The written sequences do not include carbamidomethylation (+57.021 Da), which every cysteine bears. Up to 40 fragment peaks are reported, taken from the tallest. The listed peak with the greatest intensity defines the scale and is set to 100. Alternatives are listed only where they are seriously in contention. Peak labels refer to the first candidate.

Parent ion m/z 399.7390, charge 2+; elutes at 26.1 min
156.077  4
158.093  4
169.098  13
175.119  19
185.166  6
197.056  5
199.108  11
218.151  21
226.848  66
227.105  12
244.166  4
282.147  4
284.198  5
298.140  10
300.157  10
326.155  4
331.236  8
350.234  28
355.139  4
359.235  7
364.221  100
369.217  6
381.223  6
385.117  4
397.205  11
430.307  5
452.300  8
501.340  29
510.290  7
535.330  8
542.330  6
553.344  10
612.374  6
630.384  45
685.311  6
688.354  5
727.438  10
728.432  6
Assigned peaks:
m/z 169.098: b2
m/z 199.108: int PE-28
m/z 218.151: y2
m/z 227.105: int PE
m/z 282.147: int EAV-18
m/z 284.198: int AVI
m/z 298.140: b3
m/z 300.157: int EAV
m/z 331.236: y3
m/z 364.221: y7^2
m/z 430.307: y4
m/z 501.340: y5
m/z 510.290: int PEAVI
m/z 612.374: y6-18
m/z 630.384: y6
m/z 727.438: y7
Putative peptide: APEAVIAK
Confidence: 99%
Modifications: none; Error: -1.6 ppm; Matched intensity: 57%; Backbone bonds with an ion: 6 of 7; Organism: Escherichia coli; Neutral mass: 797.463 Da; Order taken from the database: A7-K8

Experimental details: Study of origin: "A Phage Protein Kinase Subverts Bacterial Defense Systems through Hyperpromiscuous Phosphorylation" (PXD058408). The sample was taken from Escherichia coli. Cleaved with trypsin. The method of fragmentation was HCD.